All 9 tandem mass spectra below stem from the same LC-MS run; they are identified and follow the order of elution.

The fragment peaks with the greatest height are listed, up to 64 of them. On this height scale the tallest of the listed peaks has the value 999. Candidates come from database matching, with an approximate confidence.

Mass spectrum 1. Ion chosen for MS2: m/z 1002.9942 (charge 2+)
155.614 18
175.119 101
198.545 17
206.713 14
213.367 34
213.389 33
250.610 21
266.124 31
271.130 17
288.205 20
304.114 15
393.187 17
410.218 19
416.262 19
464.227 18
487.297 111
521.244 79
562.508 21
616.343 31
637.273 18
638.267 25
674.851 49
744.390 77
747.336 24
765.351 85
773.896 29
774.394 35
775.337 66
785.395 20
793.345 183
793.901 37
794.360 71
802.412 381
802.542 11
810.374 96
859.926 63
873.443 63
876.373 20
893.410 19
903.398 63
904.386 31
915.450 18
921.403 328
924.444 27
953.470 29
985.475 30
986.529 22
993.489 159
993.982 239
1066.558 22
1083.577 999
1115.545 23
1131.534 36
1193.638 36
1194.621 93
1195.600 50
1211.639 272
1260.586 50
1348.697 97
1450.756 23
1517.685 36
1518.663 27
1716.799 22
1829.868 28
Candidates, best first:
  VGEDGPTHQPIEQEAQIR at M+1: confident, 99%
Elemental formula: C84H134N26O31 | Explained intensity: 84%
Marked peaks: y1 175.119; internal HQ 266.124; y2 288.205; internal GPTH 393.187; y3 416.262; internal PTHQ 464.227; y4 487.297; y5 616.343; y11++ 674.851; y6 744.390; a8 765.351; y13++ 773.896; y13++ iso1 774.394; b8-H2O 775.337; b8 793.345; y14-NH3++ 793.901; y14++ 802.412; y15++ 859.926; y7 873.443; a9 893.410; b9-H2O 903.398; b9-NH3 904.386; b9 921.403; y16++ 924.444; y8 986.529; precursor-H2O++ 993.489; precursor-NH3++ 993.982; y9-NH3 1066.558; y9 1083.577; b11 1131.534; y10-H2O 1193.638; y10-NH3 1194.621; y10 1211.639; b12 1260.586; y11 1348.697; b14 1517.685; b16 1716.799; b17 1829.868

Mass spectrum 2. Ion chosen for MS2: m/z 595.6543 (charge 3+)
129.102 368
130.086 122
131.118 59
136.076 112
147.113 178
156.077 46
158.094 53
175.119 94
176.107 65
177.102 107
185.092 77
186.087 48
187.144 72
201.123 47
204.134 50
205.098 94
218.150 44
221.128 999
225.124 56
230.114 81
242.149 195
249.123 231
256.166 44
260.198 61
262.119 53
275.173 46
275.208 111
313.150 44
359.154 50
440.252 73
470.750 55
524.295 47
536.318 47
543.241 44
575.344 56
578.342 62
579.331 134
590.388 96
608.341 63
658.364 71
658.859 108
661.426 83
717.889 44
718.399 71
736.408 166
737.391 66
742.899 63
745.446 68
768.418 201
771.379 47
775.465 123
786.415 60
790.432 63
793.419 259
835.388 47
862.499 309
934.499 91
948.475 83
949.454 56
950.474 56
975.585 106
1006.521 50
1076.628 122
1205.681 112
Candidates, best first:
  TFTTQETLSNATTIKK at M+1: confident, 99%
Elemental formula: C77H130N20O28 | Explained intensity: 54%
Marked peaks: y1-H2O 129.102; y1-NH3 130.086; y1 147.113; internal NA-CO 158.094; internal NA 186.087; internal LS 201.123; a2 221.128; internal TQ 230.114; b2 249.123; y2 275.208; internal TQE 359.154; y5 590.388; y12-H2O++ 658.364; y12-NH3++ 658.859; y6 661.426; y13++ 717.889; y14++ 768.418; y7 775.465; y8 862.499; y9 975.585; y10 1076.628; y11 1205.681

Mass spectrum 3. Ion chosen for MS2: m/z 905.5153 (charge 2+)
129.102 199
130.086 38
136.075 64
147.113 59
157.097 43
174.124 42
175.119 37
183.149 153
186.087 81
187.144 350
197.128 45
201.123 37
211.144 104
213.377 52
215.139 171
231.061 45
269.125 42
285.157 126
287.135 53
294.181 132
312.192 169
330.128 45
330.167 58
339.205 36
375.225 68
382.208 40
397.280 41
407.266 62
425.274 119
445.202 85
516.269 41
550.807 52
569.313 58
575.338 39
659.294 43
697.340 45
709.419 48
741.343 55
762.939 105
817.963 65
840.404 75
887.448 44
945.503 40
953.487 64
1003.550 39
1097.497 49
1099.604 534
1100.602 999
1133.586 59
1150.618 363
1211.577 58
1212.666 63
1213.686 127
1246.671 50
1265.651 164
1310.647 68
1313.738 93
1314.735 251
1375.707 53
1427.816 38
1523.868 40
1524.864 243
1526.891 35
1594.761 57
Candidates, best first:
  VGQPITLPGEQISEVIK at M+2: confident, 99%
Elemental formula: C81H138N20O26 | Explained intensity: 50%
Marked peaks: a2 129.102; y1-NH3 130.086; y1 147.113; b2 157.097; b3 285.157; internal PIT-H2O 294.181; internal PIT 312.192; internal ISE 330.167; internal QPI 339.205; b4 382.208; internal PITL 425.274; y5 575.338; b7 709.419; y15-NH3++ 817.963; y10 1099.604; y10 iso1 1100.602; y11 1212.666; y12 1313.738; y12 iso1 1314.735; y14 1523.868; y14 iso1 1524.864

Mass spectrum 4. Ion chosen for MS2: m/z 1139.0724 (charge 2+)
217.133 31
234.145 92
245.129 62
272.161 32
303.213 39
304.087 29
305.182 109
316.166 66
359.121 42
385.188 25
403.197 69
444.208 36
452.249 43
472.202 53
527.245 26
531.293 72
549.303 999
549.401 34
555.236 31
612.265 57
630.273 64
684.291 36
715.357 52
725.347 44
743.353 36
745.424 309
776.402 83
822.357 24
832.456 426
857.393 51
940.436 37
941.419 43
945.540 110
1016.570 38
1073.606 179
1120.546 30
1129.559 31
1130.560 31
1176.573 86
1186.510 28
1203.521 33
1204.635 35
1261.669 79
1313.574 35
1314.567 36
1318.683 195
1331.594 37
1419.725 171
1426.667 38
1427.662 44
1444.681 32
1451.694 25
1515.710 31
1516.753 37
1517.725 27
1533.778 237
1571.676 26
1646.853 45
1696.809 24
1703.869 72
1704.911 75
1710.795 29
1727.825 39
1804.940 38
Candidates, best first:
  IGEGDTGLNTGGMGAISPVPFASK at M+1: confident, 99%
Elemental formula: C98H158N26O34S | Explained intensity: 87%
Marked peaks: internal PF-CO 217.133; y2 234.145; internal PF 245.129; a3 272.161; y3 305.182; internal PFA 316.166; internal GEGD 359.121; internal PFAS 403.197; a5 444.208; y4 452.249; b5 472.202; y5-H2O 531.293; y5 549.303; b6-H2O 555.236; b7-H2O 612.265; b7 630.273; a8 715.357; b8-H2O 725.347; b8 743.353; y7 745.424; y8 832.456; b9 857.393; b10-H2O 940.436; b10-NH3 941.419; y9 945.540; y10 1016.570; y11 1073.606; precursor-H2O++ 1129.559; b13-NH3 1186.510; b13 1203.521; y12 1204.635; y13 1261.669; b15-H2O 1313.574; b15-NH3 1314.567; y14 1318.683; b15 1331.594; y15 1419.725; b16-H2O 1426.667; b16-NH3 1427.662; b16 1444.681; y16-NH3 1516.753; y16 1533.778; y17 1646.853; y18 1703.869; b19-NH3 1710.795; b19 1727.825; y19 1804.940

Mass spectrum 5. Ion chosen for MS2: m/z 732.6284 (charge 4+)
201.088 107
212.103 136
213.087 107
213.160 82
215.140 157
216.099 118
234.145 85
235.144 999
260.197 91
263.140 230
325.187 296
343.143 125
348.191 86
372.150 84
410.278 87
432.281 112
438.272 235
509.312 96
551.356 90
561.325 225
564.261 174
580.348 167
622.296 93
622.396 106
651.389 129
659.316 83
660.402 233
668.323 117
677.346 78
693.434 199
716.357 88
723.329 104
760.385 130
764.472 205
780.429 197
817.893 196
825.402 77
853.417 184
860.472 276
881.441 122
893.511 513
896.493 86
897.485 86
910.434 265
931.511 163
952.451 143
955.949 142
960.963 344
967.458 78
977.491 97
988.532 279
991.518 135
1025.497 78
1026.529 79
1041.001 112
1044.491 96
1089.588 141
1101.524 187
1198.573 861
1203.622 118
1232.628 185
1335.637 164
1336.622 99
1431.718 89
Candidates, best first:
  IPNIIAAAEITNADAIHPGYGFLSENSK at M+1: confident, 99%
Elemental formula: C131H204N34O42 | Explained intensity: 55%
Marked peaks: internal AE 201.088; internal PN 212.103; internal IT 215.140; internal TN 216.099; y2 234.145; b3 325.187; y3 348.191; internal NADA 372.150; a4 410.278; b4 438.272; internal PNIIA 509.312; b5 551.356; y5 564.261; internal PNIIAA 580.348; b6 622.396; y12-H2O++ 659.316; y12++ 668.323; y6 677.346; b7 693.434; y13-NH3++ 716.357; y14++ 760.385; b8 764.472; y15++ 817.893; y16++ 853.417; y8 881.441; b9 893.511; y17++ 910.434; y18-NH3++ 952.451; y18++ 960.963; y9 1044.491; y10 1101.524; y11 1198.573; y12 1335.637; y13-NH3 1431.718

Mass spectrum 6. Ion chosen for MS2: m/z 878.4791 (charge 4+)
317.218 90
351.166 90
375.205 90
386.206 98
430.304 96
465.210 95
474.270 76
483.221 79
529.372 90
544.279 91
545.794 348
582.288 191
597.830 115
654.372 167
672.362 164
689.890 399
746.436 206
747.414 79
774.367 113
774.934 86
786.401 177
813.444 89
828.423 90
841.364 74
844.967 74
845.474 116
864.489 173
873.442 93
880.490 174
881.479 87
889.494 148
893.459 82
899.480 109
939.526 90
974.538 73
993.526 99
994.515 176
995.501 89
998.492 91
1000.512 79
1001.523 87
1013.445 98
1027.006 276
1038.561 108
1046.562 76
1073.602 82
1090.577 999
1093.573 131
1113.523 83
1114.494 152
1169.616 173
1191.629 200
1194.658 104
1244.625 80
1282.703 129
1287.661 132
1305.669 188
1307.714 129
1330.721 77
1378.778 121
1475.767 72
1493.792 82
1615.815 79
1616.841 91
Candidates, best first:
  ALKNTLSHLSELALGGTAVGTGLNTPEGYDVLVAK at M+1: fairly confident, 90%
Elemental formula: C155H257N41O51 | Explained intensity: 54%
Marked peaks: y3 317.218; internal TGLN 386.206; y4 430.304; y5 529.372; y10++ 545.794; b11++ 597.830; b12++ 654.372; b13++ 689.890; b14++ 746.436; b15++ 774.934; b17-H2O++ 844.967; b17-H2O++ iso1 845.474; y8 864.489; b18-H2O++ 880.490; b18++ 889.494; y9 993.526; b30+++ 994.515; y21-NH3++ 1001.523; y10 1090.577; y23-NH3++ 1093.573; y11 1191.629; b11 1194.658; y12-H2O 1287.661; y12 1305.669; b13 1378.778; y14 1475.767

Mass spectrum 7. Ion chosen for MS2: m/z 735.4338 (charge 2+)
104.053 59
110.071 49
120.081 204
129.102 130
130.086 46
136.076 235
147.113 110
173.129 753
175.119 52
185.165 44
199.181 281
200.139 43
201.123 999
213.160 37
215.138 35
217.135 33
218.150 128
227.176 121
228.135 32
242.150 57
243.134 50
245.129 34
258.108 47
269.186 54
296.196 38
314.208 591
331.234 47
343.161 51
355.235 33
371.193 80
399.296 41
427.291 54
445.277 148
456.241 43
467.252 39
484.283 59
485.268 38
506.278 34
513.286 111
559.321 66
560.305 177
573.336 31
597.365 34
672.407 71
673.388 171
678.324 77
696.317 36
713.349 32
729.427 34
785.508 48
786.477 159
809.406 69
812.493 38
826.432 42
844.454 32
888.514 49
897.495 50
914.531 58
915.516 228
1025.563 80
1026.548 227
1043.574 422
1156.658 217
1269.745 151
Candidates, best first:
  TVLIQELIN(+0.98)NIAK: fairly confident, 95%
Elemental formula: C66H116N16O21 | Explained intensity: 78%
Marked peaks: y1-H2O 129.102; y1-NH3 130.086; y1 147.113; a2 173.129; internal VL-CO 185.165; internal LI-CO 199.181; y2-H2O 200.139; b2 201.123; internal VL 213.160; internal EL-CO 215.138; y2 218.150; internal LI 227.176; internal NI 228.135; internal IQ 242.150; internal EL 243.134; internal QE 258.108; b3-H2O 296.196; b3 314.208; y3 331.234; internal IN(+0.98)N 343.161; internal LIQ 355.235; internal IQE 371.193; a4 399.296; b4 427.291; y4 445.277; y9-H2O++ 513.286; y5 560.305; y6 673.388; y7 786.477; y8 915.516; y9-H2O 1025.563; y9-NH3 1026.548; y9 1043.574; y10 1156.658; y11 1269.745

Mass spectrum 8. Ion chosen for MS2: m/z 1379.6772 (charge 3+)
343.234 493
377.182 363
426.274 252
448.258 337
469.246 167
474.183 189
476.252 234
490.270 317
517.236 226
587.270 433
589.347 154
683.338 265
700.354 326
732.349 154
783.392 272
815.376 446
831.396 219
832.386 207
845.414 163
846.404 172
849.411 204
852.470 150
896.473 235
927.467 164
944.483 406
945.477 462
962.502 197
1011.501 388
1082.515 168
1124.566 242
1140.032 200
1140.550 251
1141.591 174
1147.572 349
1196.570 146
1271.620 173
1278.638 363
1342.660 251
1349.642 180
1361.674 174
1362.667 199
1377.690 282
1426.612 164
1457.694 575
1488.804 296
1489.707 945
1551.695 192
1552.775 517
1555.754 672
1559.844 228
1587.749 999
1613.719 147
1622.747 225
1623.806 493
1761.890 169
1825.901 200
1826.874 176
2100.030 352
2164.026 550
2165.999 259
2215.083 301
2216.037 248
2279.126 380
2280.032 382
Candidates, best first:
  YVGGVSANTLPVPMMNIIN(+0.98)GGSHSDAPIAFQEFMVM(+15.99)PVK at M+1: fairly confident, 90%
Elemental formula: C184H287N45O55S4 | Explained intensity: 55%
Marked peaks: y3 343.234; b4 377.182; y4-CH4SO 426.274; a5 448.258; internal PMMN 474.183; b5 476.252; y4 490.270; internal PMMNI 587.270; y5 589.347; internal PMMNII 700.354; b9-H2O 831.396; b9-NH3 832.386; b9 849.411; b10-H2O 944.483; b10-NH3 945.477; b10 962.502; y20++ 1082.515; y9 1124.566; y21++ 1140.032; b12-NH3 1141.591; b23-NH3++ 1147.572; y22++ 1196.570; y10 1271.620; y11 1342.660; y13-CH4SO 1488.804; y27++ 1489.707; y13 1552.775; y29++ 1587.749; y16-CH4SO 1761.890; y16 1825.901; y20-CH4SO 2100.030; y20 2164.026

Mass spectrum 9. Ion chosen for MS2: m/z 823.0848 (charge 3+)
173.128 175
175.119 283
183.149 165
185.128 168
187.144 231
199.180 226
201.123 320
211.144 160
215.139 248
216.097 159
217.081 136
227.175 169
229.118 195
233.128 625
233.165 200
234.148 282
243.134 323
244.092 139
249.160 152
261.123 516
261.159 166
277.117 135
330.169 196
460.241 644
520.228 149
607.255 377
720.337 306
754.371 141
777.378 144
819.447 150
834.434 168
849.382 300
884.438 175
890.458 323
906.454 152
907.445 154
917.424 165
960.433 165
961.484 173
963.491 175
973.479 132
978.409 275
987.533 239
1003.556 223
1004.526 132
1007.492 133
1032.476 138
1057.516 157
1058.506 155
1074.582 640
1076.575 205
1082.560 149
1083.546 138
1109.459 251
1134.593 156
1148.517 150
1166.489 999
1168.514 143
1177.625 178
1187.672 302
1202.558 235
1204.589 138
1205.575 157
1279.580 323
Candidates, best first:
  YKELQDIIAILGMEELSEEDK at M+1: confident, 99%
Elemental formula: C108H176N24O39S | Explained intensity: 33%
Marked peaks: internal ELS 330.169; y4 520.228; y5 607.255; y6 720.337; b6 777.378; y7 849.382; b7 890.458; y8-H2O 960.433; y8 978.409; b8 1003.556; b9 1074.582; y9 1109.459; y10 1166.489; b10 1187.672; y11 1279.580

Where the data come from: The analysed material came from Maribacter sp. MAR_2009_72. Sample details: strain: MAR_2009_72 (DSM 29384); material: cells; medium: HaHa_100V with 0.3 g/L casamino acids; treatment: galactose; dose: 2 g/L; time: harvest at OD600 0.25. The proteins underwent trypsin digestion. The instrument in this experiment was Q Exactive HF; ions were fragmented by HCD.